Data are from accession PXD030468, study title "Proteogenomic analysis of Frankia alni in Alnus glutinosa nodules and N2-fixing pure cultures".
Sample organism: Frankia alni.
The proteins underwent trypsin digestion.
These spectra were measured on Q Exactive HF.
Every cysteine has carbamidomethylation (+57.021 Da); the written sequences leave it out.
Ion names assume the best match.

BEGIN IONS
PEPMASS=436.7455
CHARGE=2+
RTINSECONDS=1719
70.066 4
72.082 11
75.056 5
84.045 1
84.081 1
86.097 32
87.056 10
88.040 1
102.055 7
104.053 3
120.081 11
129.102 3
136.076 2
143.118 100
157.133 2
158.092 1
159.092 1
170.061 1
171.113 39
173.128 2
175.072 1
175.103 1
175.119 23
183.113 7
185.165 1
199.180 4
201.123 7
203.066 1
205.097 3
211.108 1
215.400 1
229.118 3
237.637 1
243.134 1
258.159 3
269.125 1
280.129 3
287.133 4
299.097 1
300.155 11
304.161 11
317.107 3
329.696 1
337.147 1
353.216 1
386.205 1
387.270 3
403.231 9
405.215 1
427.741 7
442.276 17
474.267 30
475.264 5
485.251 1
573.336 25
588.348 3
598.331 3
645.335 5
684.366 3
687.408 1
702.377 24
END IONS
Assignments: {"143.12": "a2", "171.11": "b2", "86.10": "imm(L/I)", "474.27": "y4", "573.34": "y5", "702.38": "y6", "175.12": "y1", "300.16": "b3", "72.08": "imm(V)", "304.16": "y2", "403.23": "y3", "201.12": "internal-EV-CO", "102.06": "imm(E)", "427.74": "precursor-H2O²⁺", "287.13": "y2-NH3", "684.37": "y6-H2O", "229.12": "internal-EV", "237.64": "y4²⁺", "211.11": "internal-EV-H2O", "84.05": "imm(E-H2O)", "158.09": "y1-NH3", "386.21": "y3-NH3", "243.13": "internal-IE"}
Suggested sequence: GIEVAVER, probability 99%
Elemental formula: C37H65N11O13
Error: +0.1 ppm
Bonds covered: 6 of 7
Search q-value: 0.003
Order taken from the database: G1-I2